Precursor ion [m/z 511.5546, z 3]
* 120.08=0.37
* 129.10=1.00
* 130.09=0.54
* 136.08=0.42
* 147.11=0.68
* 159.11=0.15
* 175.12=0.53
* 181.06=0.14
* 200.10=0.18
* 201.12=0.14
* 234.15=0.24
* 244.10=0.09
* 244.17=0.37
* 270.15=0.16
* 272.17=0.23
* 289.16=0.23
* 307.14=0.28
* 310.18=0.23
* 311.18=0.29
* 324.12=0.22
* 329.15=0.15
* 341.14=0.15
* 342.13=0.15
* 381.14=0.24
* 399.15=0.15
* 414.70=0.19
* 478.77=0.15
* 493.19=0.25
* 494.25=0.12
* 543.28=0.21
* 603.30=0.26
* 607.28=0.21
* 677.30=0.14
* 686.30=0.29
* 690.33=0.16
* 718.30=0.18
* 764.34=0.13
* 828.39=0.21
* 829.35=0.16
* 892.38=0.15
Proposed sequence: PGGEYHGNNPEM(+15.99)SK (fairly high, 85%); or another sequence or form (very low, 15%)
Mods: oxidation on M12
Calculated monoisotopic mass: 1531.6362 Da
Mass error: +3.8 ppm
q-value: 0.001
Observed mass: 1531.642 Da
Peak assignments:
* 120.08=0.37 = n/a
* 129.10=1.00 = y1-H2O
* 130.09=0.54 = y1-NH3
* 136.08=0.42 = imm Y
* 147.11=0.68 = y1
* 159.11=0.15 = n/a
* 175.12=0.53 = n/a
* 181.06=0.14 = n/a
* 200.10=0.18 = n/a
* 201.12=0.14 = n/a
* 234.15=0.24 = y2
* 244.10=0.09 = int(GGE)
* 244.17=0.37 = n/a
* 270.15=0.16 = n/a
* 272.17=0.23 = n/a
* 289.16=0.23 = n/a
* 307.14=0.28 = n/a
* 310.18=0.23 = n/a
* 311.18=0.29 = n/a
* 324.12=0.22 = n/a
* 329.15=0.15 = n/a
* 341.14=0.15 = b4
* 342.13=0.15 = n/a
* 381.14=0.24 = n/a
* 399.15=0.15 = n/a
* 414.70=0.19 = n/a
* 478.77=0.15 = n/a
* 493.19=0.25 = y4-NH3
* 494.25=0.12 = n/a
* 543.28=0.21 = y5-CH4SO
* 603.30=0.26 = n/a
* 607.28=0.21 = y5
* 677.30=0.14 = n/a
* 686.30=0.29 = y13-CH4SO 2+
* 690.33=0.16 = n/a
* 718.30=0.18 = y13 2+
* 764.34=0.13 = n/a
* 828.39=0.21 = y8-CH4SO
* 829.35=0.16 = n/a
* 892.38=0.15 = y8

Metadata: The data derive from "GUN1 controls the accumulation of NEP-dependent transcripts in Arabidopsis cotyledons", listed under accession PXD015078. Organism of origin: Arabidopsis thaliana. Sample details: strain: Col-0; genotype: wild type; material: seedlings (cotyledons); treatment: lincomycin; time: 6 days after sowing; extract: soluble protein fraction. Cleaved with trypsin. Which instrument? Q Exactive.